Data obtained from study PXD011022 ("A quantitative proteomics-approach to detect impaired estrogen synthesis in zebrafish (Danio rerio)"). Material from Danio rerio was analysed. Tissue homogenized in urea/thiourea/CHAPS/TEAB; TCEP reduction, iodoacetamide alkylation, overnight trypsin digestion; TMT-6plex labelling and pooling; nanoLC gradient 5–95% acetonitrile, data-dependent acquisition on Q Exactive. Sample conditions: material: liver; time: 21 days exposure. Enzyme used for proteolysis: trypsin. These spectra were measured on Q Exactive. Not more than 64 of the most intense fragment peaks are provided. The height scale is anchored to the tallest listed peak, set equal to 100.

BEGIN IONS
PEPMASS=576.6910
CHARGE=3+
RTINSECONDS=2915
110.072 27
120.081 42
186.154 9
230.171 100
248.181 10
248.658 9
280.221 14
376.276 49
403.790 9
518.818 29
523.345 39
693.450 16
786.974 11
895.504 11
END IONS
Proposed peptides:
- [+229.1629]-K[+229.1629]FVSDGIFK[+229.1629] (prob. 99%)
Chemical formula: C74[13C]12H137N14[15N]3O19
Share of listed intensity explained: 68%
Bond coverage: 4 of 8
Fragment matches:
mz,ion
376.276,y1 +K[+229.1629]
523.345,y2 +F
693.450,y4 +GI
895.504,y6 +SD
120.081,imm(F)
230.171,whole tag